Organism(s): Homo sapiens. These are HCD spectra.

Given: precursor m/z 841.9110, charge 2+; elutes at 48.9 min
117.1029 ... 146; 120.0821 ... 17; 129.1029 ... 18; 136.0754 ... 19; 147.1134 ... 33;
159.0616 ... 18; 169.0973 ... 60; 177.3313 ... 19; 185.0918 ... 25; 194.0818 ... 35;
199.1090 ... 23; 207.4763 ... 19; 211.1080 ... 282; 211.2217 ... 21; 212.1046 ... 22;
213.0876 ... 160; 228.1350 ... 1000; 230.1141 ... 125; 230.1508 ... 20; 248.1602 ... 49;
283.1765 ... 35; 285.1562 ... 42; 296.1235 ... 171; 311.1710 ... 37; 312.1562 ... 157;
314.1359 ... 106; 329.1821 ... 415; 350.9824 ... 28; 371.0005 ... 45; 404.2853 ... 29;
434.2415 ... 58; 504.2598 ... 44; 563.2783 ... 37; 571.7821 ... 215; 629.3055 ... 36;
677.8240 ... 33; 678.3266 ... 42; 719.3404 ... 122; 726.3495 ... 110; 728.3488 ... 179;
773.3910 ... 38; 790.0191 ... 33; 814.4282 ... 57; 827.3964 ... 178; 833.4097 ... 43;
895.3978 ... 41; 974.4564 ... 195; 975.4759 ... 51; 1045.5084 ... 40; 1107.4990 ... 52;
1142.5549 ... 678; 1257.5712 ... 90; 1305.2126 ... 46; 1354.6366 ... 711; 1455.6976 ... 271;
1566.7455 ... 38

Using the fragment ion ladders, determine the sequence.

The precursor m/z of 841.9110 at charge 2+ translates to a neutral mass of 1681.807 Da.

Stepping through the y ions from the C-terminus, beginning from water plus a proton (19.018):
y1 147.1134: +128.0956 = K
y2 248.1602: +101.0468 = T
y3 434.2415: +186.0813 = W
y4 563.2783: +129.0368 = E
y5 726.3495: +163.0712 = Y
y6 827.3964: +101.0469 = T
y7 974.4564: +147.0600 = F
y8 1045.5084: +71.0520 = A
y9 1142.5549: +97.0465 = P
y10 1257.5712: +115.0163 = D
y11 1354.6366: +97.0654 = P
y12 1455.6976: +101.0610 = T
The whole peptide (MH+) lies 227.12 above the last y ion, matching possibly L/I + N, or Q + V

b fragments, read from the N-terminus, starting with one proton (1.007):
b2 228.1350: +227.1277 = possibly A + R, or L/I + N, or Q + V
b3 329.1821: +101.0471 = T

From these steps alone: <gap 227.1277>TPDPAFTYEWTK.

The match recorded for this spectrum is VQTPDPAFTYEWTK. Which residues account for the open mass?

227.1277: VQ, 227.127 by calculation
Whole peptide: calculated 1681.799 Da, measured 1681.807.

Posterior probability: 99%
Fragment assignments: {"y1": 147.1134, "y2": 248.1602, "y3": 434.2415, "y4": 563.2783, "y5": 726.3495, "y6": 827.3964, "y7": 974.4564, "y8": 1045.5084, "y9": 1142.5549, "y9++": 571.7821, "y10": 1257.5712, "y10++": 629.3055, "y11": 1354.6366, "y11++": 677.8240, "y12": 1455.6976, "y12++": 728.3488, "b2": 228.1350, "b3": 329.1821, "y1-H2O": 129.1029, "y2-H2O": 230.1508, "y12-H2O++": 719.3404, "b2-NH3": 211.1080, "b3-H2O": 311.1710, "b3-NH3": 312.1562, "p-NH3++": 833.4097, "int(PA)": 169.0973, "int(PD-CO)": 185.0918, "int(TP)": 199.1090, "int(QT-H2O)": 212.1046, "int(PD)": 213.0876, "int(QT)": 230.1141, "int(TPD-H2O)": 296.1235, "int(TPD)": 314.1359, "Imm-F": 120.0821, "Imm-Y": 136.0754, "y11++ iso1": 678.3266}